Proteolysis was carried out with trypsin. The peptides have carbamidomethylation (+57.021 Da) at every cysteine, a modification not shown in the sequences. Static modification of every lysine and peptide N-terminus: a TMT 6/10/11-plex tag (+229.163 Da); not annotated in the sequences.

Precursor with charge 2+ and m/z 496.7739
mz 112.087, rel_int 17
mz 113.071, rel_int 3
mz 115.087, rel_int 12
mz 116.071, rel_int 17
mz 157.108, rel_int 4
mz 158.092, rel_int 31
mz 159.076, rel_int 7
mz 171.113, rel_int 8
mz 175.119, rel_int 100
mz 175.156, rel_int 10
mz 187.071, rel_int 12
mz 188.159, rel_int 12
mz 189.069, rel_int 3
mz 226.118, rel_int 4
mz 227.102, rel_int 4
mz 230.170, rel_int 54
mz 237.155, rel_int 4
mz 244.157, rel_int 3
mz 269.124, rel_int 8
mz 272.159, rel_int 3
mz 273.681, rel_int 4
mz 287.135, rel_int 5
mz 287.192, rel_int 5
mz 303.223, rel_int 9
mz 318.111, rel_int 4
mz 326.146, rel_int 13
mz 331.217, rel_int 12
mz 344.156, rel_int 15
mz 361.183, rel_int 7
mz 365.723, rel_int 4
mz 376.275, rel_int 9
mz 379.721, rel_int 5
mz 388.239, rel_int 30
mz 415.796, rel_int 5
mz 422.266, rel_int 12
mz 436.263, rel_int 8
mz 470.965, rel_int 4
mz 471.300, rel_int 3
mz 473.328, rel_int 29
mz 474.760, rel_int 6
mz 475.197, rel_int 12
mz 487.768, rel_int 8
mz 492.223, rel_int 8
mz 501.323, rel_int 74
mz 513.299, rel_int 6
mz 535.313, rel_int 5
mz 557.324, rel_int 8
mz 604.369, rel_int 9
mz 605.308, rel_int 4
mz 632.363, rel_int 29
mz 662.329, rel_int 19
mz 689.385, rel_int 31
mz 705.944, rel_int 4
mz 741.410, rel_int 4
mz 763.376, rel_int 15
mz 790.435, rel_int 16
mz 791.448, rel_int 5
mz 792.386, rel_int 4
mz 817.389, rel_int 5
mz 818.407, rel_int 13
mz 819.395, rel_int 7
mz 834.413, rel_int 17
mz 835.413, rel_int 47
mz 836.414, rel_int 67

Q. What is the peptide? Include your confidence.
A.
- TGLMGER, probability 99%

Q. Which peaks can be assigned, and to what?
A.
* 112.09 = immonium R-NH3
* 157.11 = y1-H2O
* 158.09 = y1-NH3
* 159.08 = int. GE-CO
* 171.11 = int. GL
* 175.12 = y1
* 187.07 = int. GE
* 189.07 = int. MG
* 230.17 = tag ion
* 287.14 = y2-NH3
* 303.22 = a1
* 318.11 = int. MGE
* 331.22 = b1
* 344.16 = y3-NH3
* 361.18 = y3
* 388.24 = b2
* 473.33 = a3
* 475.20 = y4-NH3
* 487.77 = precursor-H2O^2
* 492.22 = y4
* 501.32 = b3
* 604.37 = a4
* 605.31 = y5
* 632.36 = b4
* 662.33 = y6
* 689.39 = b5

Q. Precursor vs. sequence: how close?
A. Error +0.9 ppm vs. calculated m/z 496.7735.

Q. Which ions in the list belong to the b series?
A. b1, b2, b3, b4 and b5.

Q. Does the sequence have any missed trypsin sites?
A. The peptide contains none.